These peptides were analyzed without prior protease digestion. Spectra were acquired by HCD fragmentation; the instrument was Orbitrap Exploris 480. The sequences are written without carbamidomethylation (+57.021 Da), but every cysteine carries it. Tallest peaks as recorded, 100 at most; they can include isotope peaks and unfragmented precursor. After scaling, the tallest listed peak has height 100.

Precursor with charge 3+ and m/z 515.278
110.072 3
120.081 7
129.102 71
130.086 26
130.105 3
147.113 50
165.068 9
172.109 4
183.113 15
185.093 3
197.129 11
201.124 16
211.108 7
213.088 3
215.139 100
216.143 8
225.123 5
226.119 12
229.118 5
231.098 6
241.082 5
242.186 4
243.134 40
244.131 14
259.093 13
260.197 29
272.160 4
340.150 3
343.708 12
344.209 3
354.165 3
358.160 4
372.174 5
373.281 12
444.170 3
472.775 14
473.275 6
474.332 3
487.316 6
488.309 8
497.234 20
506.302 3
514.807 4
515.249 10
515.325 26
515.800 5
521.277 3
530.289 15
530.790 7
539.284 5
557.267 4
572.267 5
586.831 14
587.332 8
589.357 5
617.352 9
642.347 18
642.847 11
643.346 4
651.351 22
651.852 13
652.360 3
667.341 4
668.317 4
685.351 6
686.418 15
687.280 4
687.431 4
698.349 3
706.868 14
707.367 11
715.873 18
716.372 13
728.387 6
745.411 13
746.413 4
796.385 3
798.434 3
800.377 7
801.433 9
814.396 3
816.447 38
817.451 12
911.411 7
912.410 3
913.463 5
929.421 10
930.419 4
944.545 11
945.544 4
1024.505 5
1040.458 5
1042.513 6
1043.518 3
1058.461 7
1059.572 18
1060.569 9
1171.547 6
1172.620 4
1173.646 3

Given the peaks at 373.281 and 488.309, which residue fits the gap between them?
Observed difference: 115.028. Matching residue: aspartate (D). Residue mass: 115.027.

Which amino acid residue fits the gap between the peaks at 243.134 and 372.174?
The gap is 129.040, which matches glutamate (E), residue mass 129.043.

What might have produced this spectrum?
  LEELDKAQEDILK	99%

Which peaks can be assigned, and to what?
ion	m/z
y1-H2O	129.102
y1-NH3	130.086
y1-H2O 13C	130.105
y1	147.113
internal LD-CO	201.124
a2	215.139
a2 13C	216.143
b2-H2O	225.123
internal LD	229.118
internal EE-CO	231.098
internal EE-H2O	241.082
y2-H2O	242.186
b2	243.134
internal DK	244.131
internal EE	259.093
y2	260.197
internal ELD-H2O	340.150
b3-H2O	354.165
internal ELD	358.160
b3	372.174
y3	373.281
internal AQED	444.170
y8++	472.775
y8++ 13C	473.275
y4	488.309
y9++	530.289
y9++ 13C	530.790
y10++	586.831
y10++ 13C	587.332
y5	617.352
y11-H2O++	642.347
y11-H2O++ 13C	642.847
y11-H2O++ 13C2	643.346
y11++	651.351
y11++ 13C	651.852
y11++ 13C2	652.360
y12-H2O++	706.868
y12-H2O++ 13C	707.367
y12++	715.873
y12++ 13C	716.372
b6	728.387
y6	745.411
y6 13C	746.413
y7-H2O	798.434
y7	816.447
y7 13C	817.451
y8	944.545
y8 13C	945.544
y9	1059.572
y9 13C	1060.569
b10	1171.547

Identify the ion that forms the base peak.
m/z 215.139 is labelled a2, which refers to the first 2 residues (LE), charge 1+, minus CO.

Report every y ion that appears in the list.
y1, y2, y3, y4, y5, y6, y7, y8, y9, y10, y11 and y12.

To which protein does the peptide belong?
Band 4.1-like protein 2 (EPB41L2, O43491), residues 631 to 643.